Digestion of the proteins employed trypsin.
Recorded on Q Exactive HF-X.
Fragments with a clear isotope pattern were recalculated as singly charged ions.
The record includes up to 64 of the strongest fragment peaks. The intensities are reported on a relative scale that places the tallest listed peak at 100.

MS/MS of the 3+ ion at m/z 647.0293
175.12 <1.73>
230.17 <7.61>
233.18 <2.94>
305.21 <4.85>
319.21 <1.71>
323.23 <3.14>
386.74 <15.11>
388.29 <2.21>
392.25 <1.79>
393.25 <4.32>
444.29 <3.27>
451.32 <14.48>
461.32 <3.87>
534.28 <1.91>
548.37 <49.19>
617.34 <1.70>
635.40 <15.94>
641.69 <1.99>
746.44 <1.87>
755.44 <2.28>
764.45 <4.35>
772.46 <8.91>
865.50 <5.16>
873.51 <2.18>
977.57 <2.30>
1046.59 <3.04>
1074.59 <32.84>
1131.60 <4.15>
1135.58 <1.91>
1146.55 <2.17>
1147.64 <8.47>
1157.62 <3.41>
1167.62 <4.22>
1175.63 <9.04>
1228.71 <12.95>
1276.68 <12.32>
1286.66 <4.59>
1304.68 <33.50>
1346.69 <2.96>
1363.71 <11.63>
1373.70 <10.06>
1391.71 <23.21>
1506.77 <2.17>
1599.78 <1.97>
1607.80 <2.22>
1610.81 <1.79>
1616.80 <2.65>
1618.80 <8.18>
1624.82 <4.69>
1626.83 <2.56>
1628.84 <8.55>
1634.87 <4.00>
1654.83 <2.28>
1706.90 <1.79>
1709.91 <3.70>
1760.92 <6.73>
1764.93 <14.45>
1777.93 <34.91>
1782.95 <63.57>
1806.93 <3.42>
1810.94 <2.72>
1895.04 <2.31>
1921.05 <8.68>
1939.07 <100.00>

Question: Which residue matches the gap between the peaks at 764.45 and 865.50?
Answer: The step is 101.05; threonine (T) has residue mass 101.05 and matches it.

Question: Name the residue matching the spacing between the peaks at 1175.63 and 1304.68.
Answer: The gap amounts to 129.05; the matching residue is glutamate (E) at residue mass 129.04.

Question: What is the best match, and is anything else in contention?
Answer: (tmtpro)-RPVN(deam)TSNTESPK(tmtpro) (0.98)

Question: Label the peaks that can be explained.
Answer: parent 1939.07, y2 548.37, b9 1304.68, b7 1074.59, b10 1391.71, y3 635.40, b4²⁺ 386.74, y1 451.32, a9 1276.68, y10-H2O 1363.71, b10-H2O 1373.70, b8 1175.63, b4 772.46, a8 1147.64, y5 865.50, cleaved tag 305.21, b9-H2O 1286.66, y4 764.45, y8 1167.62, b1 461.32, b8-H2O 1157.62, a7 1046.59, b4-NH3 755.44, b5 873.51, y4-H2O 746.44

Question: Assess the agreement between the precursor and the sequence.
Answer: The error is -0.4 ppm, given a calculated m/z of 647.0295.

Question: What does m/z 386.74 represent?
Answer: The ion b4²⁺ accounts for m/z 386.74: the first 4 residues (RPVN), charge 2+.